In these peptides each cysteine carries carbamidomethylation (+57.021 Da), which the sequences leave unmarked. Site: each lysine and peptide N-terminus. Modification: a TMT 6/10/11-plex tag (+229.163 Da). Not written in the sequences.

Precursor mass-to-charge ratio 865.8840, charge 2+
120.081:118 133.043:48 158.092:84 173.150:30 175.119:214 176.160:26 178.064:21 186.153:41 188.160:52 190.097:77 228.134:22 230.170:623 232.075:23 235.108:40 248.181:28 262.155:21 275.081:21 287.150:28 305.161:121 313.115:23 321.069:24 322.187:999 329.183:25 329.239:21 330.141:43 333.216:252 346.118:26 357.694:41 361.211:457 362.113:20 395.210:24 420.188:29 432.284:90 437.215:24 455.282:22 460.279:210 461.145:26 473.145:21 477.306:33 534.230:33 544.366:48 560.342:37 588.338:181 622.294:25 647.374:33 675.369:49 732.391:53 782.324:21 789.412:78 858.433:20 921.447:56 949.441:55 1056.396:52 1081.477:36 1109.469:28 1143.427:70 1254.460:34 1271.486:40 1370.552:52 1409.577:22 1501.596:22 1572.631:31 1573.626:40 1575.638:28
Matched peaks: 175.119: y_1, 322.187: y_2, 437.215: y_3, 622.294: y_5, 782.324: y_6, 1056.396: y_9, 1143.427: y_10, 1271.486: y_11, 1370.552: y_12, 361.211: b_1, 460.279: b_2, 588.338: b_3, 675.369: b_4, 732.391: b_5, 789.412: b_6, 949.441: b_7, 1109.469: b_8, 1409.577: b_11, 158.092: y_1-NH3, 305.161: y_2-NH3, 420.188: y_3-NH3, 534.230: y_4-NH3, 1254.460: y_11-NH3, 333.216: a_1, 432.284: a_2, 560.342: a_3, 647.374: a_4, 921.447: a_7, 1081.477: a_8, 228.134: internal-VQ, 232.075: internal-CA, 275.081: internal-GGC, 321.069: internal-CC, 330.141: internal-QSGG, 346.118: internal-CAN, 362.113: internal-SGGC, 461.145: internal-CAND, 120.081: immonium F, 133.043: immonium C(cam), 230.170: tag ion
ID: MVQSGGCCANDFR (0.99)
Calculated monoisotopic mass: 1729.7537 Da; Precursor mass error: -0.2 ppm; Bonds covered: 11 of 12; Neutral mass: 1729.753 Da

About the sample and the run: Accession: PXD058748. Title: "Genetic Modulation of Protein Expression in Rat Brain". The biological material was derived from Rattus norvegicus. Sample conditions: material: whole brain. Protease for the digest: trypsin. MS instrument: Orbitrap Fusion | fragmentation: HCD.